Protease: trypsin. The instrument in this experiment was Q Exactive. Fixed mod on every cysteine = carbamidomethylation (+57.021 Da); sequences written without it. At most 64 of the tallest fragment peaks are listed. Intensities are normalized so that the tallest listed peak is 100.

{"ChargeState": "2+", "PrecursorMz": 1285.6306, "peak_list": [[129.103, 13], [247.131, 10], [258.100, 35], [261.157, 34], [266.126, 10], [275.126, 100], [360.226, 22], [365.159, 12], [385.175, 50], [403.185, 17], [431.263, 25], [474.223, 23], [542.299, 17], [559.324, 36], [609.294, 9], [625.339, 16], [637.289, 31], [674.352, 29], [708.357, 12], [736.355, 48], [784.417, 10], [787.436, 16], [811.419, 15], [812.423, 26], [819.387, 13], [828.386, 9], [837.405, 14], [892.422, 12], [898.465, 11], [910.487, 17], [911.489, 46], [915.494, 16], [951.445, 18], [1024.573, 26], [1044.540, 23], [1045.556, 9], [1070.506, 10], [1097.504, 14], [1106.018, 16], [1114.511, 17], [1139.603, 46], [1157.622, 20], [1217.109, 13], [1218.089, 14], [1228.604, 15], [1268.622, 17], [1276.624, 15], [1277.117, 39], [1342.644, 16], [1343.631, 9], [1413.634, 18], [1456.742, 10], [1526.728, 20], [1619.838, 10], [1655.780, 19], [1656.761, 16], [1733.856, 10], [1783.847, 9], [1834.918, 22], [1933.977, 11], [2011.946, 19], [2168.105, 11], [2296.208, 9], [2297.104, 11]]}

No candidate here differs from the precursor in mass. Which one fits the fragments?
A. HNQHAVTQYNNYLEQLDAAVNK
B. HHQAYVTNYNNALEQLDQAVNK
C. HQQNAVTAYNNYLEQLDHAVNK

HHQAYVTNYNNALEQLDQAVNK, option B.

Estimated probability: 0.99
Peak assignments: y1-H2O 129.103 | a2 247.131 | y2 261.157 | internal-HQ 266.126 | b2 275.126 | y3 360.226 | b3-H2O 385.175 | b3 403.185 | y4 431.263 | b4 474.223 | y5-NH3 542.299 | y5 559.324 | a5 609.294 | b5 637.289 | y6 674.352 | a6 708.357 | b6 736.355 | y7 787.436 | b7-H2O 819.387 | b14²⁺ 828.386 | b7 837.405 | b15²⁺ 892.422 | y8-NH3 898.465 | y8 915.494 | b8 951.445 | y9 1044.540 | b18²⁺ 1070.506 | b19-NH3²⁺ 1097.504 | b19²⁺ 1106.018 | b9 1114.511 | y10-H2O 1139.603 | y10 1157.622 | y21²⁺ 1217.109 | prec-H2O²⁺ 1276.624 | prec-NH3²⁺ 1277.117 | b12 1413.634 | y13 1456.742 | b13 1526.728 | b14 1655.780 | y15 1733.856 | b15 1783.847 | y16 1834.918 | y17 1933.977 | b17 2011.946 | y19 2168.105